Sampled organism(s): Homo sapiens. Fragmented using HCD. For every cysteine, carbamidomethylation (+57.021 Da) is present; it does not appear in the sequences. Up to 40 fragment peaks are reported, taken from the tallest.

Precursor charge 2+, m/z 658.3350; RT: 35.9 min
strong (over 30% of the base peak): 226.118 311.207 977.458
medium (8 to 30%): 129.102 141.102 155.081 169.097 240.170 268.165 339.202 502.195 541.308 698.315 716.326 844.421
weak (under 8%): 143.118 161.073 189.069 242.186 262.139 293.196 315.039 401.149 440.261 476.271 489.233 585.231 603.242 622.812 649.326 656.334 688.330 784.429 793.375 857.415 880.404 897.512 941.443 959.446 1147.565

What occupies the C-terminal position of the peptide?
D, that is, aspartate.

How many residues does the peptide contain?
It contains 13 residues.

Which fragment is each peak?
262.139,y2 +KD
476.271,y4 +TL
793.375,y7 +GME
880.404,y8 +S
977.458,y9 +P
489.233,y9(2+)
1147.565,y11 +GI
622.812,y12(2+) +P
169.097,b2 +AP
226.118,b3 +G
339.202,b4 +I
941.443,b10
959.446,y9-H2O
141.102,a2
311.207,a4
649.326,prec-H2O(2+)
155.081,internal PG
161.073,internal GM-CO
189.069,internal GM
242.186,internal LK
268.165,internal PGI
502.195,internal PSGME
603.242,internal PSGMET

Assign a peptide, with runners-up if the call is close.
APGIPSGMETLKD, 90%

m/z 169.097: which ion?
m/z 169.097 is b2: the first 2 residues (AP), charge 1+.

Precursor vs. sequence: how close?
The calculated m/z comes out at 658.3318, for an error of +4.9 ppm.

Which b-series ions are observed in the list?
b2, b3, b4 and b10.

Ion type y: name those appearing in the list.
y2, y4, y7, y8, y9, y11 and y12.